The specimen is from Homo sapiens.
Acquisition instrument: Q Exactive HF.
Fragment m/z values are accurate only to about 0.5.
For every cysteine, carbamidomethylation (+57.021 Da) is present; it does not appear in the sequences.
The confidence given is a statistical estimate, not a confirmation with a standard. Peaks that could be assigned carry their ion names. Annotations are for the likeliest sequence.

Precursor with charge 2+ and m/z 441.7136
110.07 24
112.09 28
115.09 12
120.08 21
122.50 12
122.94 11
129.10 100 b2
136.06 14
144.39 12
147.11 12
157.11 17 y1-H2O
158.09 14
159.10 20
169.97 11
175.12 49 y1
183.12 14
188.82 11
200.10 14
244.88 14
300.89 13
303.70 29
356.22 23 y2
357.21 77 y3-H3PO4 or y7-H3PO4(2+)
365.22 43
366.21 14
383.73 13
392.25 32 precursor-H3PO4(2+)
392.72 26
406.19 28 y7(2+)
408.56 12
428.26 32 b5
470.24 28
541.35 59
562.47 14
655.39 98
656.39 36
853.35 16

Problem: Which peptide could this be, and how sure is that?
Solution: AGKGNVT[Phospho]R (95%)

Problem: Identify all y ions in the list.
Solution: y1, y2 and y7.

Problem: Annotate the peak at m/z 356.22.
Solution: The peak at m/z 356.22 belongs to y2, i.e. the last 2 residues (TR), charge 1+.